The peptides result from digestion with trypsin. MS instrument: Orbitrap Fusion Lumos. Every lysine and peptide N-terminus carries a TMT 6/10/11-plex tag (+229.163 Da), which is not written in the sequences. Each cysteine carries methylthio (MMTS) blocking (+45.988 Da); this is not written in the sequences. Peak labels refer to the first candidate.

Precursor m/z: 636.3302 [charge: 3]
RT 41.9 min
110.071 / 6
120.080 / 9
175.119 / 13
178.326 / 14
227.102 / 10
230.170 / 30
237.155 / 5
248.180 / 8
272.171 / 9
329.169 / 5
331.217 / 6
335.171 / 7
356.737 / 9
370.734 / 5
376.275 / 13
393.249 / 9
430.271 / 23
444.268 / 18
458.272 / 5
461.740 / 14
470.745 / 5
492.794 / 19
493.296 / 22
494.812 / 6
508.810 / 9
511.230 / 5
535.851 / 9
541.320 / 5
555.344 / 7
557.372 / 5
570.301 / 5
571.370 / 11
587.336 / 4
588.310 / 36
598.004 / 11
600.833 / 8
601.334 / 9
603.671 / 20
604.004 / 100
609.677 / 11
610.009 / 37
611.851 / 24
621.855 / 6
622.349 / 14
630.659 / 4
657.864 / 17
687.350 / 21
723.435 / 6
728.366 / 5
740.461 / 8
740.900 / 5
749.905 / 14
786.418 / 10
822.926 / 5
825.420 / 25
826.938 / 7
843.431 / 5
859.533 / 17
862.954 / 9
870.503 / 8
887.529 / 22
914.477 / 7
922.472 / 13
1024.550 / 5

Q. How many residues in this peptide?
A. Length: 16 residues.

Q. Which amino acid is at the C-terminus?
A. Arginine, symbol R.

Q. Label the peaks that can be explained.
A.
175.119  y1 +R
588.310  y6
237.155  b2^2 +SR
740.461  b5 +VPA
370.734  b5^2
887.529  b6 +F
444.268  b6^2
492.794  b7^2 +P
541.320  b8^2 +P
570.301  y6-H2O
329.169  y7-H3PO4^2
728.366  y8-H3PO4
825.420  y9-H3PO4
922.472  y10-H3PO4
461.740  y10-H3PO4^2
555.344  b3-NH3
723.435  b5-NH3
870.503  b6-NH3
859.533  a6
603.671  precursor-H3PO4^3
630.659  precursor-NH3^3
120.080  imm. F
230.170  intact tag
493.296  b7^2 iso1

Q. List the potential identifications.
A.
1. SRVPAFPPAS[+79.9663]PSAASR, confident, 98%

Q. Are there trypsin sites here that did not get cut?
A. Yes, 1: after R2.

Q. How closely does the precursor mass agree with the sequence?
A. theoretical_mz=636.3294; error=+1.2 ppm.